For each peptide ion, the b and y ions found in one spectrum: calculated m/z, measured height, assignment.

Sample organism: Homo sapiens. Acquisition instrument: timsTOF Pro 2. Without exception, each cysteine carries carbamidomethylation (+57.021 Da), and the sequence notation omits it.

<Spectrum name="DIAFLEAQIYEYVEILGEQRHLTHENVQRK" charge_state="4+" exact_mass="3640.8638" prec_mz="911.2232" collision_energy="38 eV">
<x>229.118 300.155 447.224 560.308 689.350 760.388 773.426 888.446 1001.530 1124.617 1377.720</x>
<rel_int>91 66 66 51 100 8 48 37 26 86 60</rel_int>
<annotation>"b2" "b3" "b4" "b5" "b6" "b7" "y6" "b8" "b9" "y9" "y22²⁺"</annotation>
</Spectrum>

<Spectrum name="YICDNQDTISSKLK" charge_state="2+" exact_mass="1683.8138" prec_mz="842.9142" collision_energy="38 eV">
<x>260.197 388.292 437.185 475.324 552.212 562.356 666.255 675.440 776.488 794.314 891.515 909.341 1010.388 1019.573 1123.472 1133.616 1210.505 1248.643 1297.536 1408.674 1425.631 1538.716</x>
<rel_int>32 17 100 63 37 54 34 38 48 20 35 28 21 24 11 25 35 67 25 19 26 8</rel_int>
<annotation>"y2" "y3" "b3" "y4" "b4" "y5" "b5" "y6" "y7" "b6" "y8" "b7" "b8" "y9" "b9" "y10" "b10" "y11" "b11" "y12" "b12" "b13"</annotation>
</Spectrum>

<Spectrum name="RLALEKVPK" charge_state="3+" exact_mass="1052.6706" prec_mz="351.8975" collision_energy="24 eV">
<x>341.230 454.314 471.329 583.356 600.372 711.451 810.520</x>
<rel_int>73 35 79 50 94 85 100</rel_int>
<annotation>"b3" "b4" "y4" "b5" "y5" "b6" "b7"</annotation>
</Spectrum>

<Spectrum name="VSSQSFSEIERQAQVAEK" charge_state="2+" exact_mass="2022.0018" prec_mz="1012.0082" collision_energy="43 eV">
<x>276.155 347.193 1094.500 1171.643 1387.718 1449.697 1534.786</x>
<rel_int>100 90 30 76 85 58 74</rel_int>
<annotation>"y2" "y3" "b10" "y10" "y12" "b13" "y13"</annotation>
</Spectrum>

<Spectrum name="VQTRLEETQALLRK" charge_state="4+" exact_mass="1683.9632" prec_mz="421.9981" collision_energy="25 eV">
<x>364.208 415.266 416.298 428.730 529.382 544.309 578.801 598.367 600.419 727.410 728.478 829.525 1087.611</x>
<rel_int>50 63 35 35 100 51 24 30 33 19 31 21 21</rel_int>
<annotation>"b6²⁺" "y7²⁺" "y3" "b7²⁺" "y4" "y9²⁺" "b10²⁺" "b5" "y5" "b6" "y6" "y7" "y9"</annotation>
</Spectrum>

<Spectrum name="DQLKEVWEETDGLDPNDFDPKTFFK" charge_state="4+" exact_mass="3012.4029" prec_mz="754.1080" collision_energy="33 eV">
<x>244.093 357.177 384.226 441.250 485.272 514.756 515.274 542.297 579.277 614.314 629.801 629.809 678.335 713.383 715.825 735.849 767.445 772.367 792.391 820.901 878.407 878.415 882.472 899.462 928.939 993.460 1028.505 1157.547 1258.595 1258.610 1355.663</x>
<rel_int>21 57 91 45 7 78 52 86 74 56 51 42 64 80 52 100 25 28 93 67 69 68 17 80 71 43 49 44 52 21 36</rel_int>
<annotation>"b2" "b3" "y6²⁺" "y3" "b4" "b8²⁺" "y8²⁺" "y4" "b9²⁺" "b5" "b10²⁺" "y10²⁺" "y11²⁺" "b6" "b12²⁺" "y12²⁺" "y6" "b13²⁺" "y13²⁺" "y14²⁺" "b15²⁺" "y15²⁺" "y7" "b7" "y16²⁺" "y17²⁺" "b8" "b9" "b10" "y10" "y11"</annotation>
</Spectrum>

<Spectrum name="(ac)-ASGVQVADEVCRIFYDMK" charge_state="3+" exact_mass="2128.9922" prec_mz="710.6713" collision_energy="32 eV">
<x>258.108 278.153 357.177 393.180 485.235 556.244 584.304 616.302 680.823 703.312 738.336 773.855 816.396 823.389 887.419 899.411 936.953 965.464 992.451 1008.979 1132.528 1231.596</x>
<rel_int>35 9 22 6 19 17 10 11 14 6 22 31 6 60 100 10 17 8 8 12 2 1</rel_int>
<annotation>"b3" "y2" "b4" "y3" "b5" "y4" "b6" "y9²⁺" "y10²⁺" "y5" "y11²⁺" "y12²⁺" "y6" "y13²⁺" "y14²⁺" "b9" "y15²⁺" "y16²⁺" "b17²⁺" "y17²⁺" "y8" "y9"</annotation>
</Spectrum>